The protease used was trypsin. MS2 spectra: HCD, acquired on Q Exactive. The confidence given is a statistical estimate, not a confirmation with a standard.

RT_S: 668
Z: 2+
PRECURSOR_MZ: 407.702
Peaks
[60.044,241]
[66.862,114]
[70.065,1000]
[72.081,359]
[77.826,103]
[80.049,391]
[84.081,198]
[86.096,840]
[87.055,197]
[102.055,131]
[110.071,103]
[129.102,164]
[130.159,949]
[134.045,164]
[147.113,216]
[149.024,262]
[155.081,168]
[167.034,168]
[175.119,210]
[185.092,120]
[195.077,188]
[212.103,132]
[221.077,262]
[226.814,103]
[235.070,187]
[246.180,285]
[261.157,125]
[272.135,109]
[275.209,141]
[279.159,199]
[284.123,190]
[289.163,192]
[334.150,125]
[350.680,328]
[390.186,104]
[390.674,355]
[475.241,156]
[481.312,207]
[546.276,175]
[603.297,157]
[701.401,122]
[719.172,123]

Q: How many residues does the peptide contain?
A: Length: 7 residues.

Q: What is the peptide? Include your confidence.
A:
#1 NPGAWNR (0.99)

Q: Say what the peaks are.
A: 70.065 is immonium P; 87.055 is a1; 175.119 is y1; 195.077 is b2-NH3; 212.103 is b2; 272.135 is y2-NH3; 289.163 is y2; 350.680 is y6 2+; 475.241 is y3; 546.276 is y4; 603.297 is y5

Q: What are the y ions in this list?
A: y1, y2, y3, y4, y5 and y6.

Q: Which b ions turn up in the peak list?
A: b2.

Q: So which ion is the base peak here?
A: The peak at m/z 70.065 comes from immonium P, that is, the immonium ion of proline.